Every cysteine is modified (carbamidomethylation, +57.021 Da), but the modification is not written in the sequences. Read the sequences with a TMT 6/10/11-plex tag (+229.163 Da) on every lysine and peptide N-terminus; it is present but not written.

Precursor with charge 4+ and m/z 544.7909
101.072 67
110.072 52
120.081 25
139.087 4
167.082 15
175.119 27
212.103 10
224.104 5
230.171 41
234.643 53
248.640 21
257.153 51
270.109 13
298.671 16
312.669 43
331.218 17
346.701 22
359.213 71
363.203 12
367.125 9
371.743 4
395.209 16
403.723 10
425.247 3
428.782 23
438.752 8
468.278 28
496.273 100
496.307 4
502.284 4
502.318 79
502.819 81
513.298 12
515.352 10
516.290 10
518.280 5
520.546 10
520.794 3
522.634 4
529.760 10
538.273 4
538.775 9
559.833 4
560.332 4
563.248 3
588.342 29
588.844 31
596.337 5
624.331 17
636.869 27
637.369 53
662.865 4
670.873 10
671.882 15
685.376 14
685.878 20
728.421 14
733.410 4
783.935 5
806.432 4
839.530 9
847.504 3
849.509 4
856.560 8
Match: EHQIS[Phospho]PGDFPNLKR (confidence 0.99)
Intensity explained: 67%
Ion assignments: Q immonium = 101.072 | H immonium = 110.072 | F immonium = 120.081 | y1 = 175.119 | internal-PN = 212.103 | intact tag = 230.171 | b2(2+) = 248.640 | internal-PGD = 270.109 | b3(2+) = 312.669 | a1 = 331.218 | b1 = 359.213 | y4-NH3(2+) = 371.743 | b5-H3PO4(2+) = 403.723 | y5(2+) = 428.782 | a2 = 468.278 | b2 = 496.273 | y6(2+) = 502.318 | y6(2+) isotope = 502.819 | y2-NH3 = 515.352 | y11(3+) = 518.280 | b8-H3PO4(2+) = 538.273 | y7(2+) = 559.833 | y7(2+) isotope = 560.332 | y8(2+) = 588.342 | y8(2+) isotope = 588.844 | a3 = 596.337 | b3 = 624.331 | y9(2+) = 636.869 | b5-H3PO4 = 806.432 | y5-NH3 = 839.530 | y5 = 856.560

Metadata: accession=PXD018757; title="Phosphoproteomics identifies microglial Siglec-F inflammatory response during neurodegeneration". Sample origin: Mus musculus. Sample conditions: method: TMT labelled, phosphopeptide enrichment, LC-MS/MS. The protease here was trypsin. Acquired with HCD fragmentation.